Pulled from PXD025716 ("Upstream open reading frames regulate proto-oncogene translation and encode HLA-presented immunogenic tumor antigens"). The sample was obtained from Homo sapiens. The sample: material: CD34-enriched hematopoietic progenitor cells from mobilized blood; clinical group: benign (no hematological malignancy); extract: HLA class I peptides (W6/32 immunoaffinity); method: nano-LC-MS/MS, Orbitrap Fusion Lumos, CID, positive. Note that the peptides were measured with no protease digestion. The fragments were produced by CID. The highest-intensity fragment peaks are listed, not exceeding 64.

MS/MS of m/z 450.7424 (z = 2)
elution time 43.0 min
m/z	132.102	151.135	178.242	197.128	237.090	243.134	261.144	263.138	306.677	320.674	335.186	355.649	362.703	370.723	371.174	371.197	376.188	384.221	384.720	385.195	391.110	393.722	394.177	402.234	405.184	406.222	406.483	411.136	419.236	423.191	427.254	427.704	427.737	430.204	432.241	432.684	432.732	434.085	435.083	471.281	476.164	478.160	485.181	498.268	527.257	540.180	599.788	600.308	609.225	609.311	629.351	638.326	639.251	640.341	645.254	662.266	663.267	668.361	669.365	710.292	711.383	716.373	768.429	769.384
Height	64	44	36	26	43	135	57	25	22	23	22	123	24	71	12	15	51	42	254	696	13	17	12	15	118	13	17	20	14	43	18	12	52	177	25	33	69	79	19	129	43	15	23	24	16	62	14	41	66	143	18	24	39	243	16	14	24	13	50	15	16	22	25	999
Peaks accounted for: [(769.384, "b7"), (385.195, "b7++"), (384.720, "y7-NH3++"), (640.341, "b6"), (430.204, "b4"), (243.134, "y2-H2O"), (471.281, "y4"), (132.102, "y1"), (261.144, "y2"), (376.188, "b7-H2O++"), (384.221, "y7-H2O++"), (768.429, "y7-NH3"), (320.674, "b6++"), (629.351, "y6"), (527.257, "b5")]
Likeliest peptide: DRSAPLEI
Confidence: high, 99%
Modifications: none
Elemental formula: C38H65N11O14
Calculated mass: 899.4712 Da
Precursor error: -1.1 ppm
Explained intensity: 63%
Source protein: Parafibromin (CDC73, Q6P1J9)
Residues: 109-116
Measured neutral mass: 899.470 Da
Residues whose order the peaks leave open: D1-R2, S3-A4